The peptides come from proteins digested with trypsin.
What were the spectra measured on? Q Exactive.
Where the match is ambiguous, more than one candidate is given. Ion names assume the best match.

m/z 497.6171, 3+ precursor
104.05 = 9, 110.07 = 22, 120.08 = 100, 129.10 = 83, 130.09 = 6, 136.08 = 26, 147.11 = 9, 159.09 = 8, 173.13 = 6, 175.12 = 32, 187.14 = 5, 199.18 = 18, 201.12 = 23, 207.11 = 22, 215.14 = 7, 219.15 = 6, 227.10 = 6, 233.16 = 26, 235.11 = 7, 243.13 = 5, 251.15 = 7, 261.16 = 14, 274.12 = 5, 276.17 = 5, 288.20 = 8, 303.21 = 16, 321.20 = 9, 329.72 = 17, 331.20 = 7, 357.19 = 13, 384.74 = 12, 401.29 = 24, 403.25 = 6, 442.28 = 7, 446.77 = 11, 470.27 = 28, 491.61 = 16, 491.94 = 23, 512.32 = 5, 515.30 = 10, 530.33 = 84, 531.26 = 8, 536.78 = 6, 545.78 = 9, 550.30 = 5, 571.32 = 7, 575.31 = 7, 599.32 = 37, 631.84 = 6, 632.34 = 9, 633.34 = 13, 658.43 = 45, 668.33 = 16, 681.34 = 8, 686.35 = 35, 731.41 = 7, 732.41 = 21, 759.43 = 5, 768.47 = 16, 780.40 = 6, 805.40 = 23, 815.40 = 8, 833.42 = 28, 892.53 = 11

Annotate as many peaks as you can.
y1 +R at 175.12, y2 +L at 288.20, y3 +L at 401.29, y4 +E at 530.33, y5 +K at 658.43, y5²⁺ at 329.72, y6²⁺ +F at 403.25, y7 +S at 892.53, y7²⁺ at 446.77, b3 +REA at 357.19, b4 +I at 470.27, b5 +E at 599.32, b6 +S at 686.35, b7 +F at 833.42, b9²⁺ +KE at 545.78, y4-H2O at 512.32, y5-NH3²⁺ at 321.20, b6-H2O at 668.33, b7-H2O at 815.40, b9-H2O²⁺ at 536.78, a4 at 442.28, a5 at 571.32, precursor-H2O³⁺ at 491.61, precursor-NH3³⁺ at 491.94, int SF-CO at 207.11, int SF at 235.11, int FK at 276.17, imm(F) at 120.08

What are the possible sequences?
REAIESFKELLR
How sure: 99%

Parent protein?
LD24714p (Prp40, Q9VQK5), residues 230 to 241.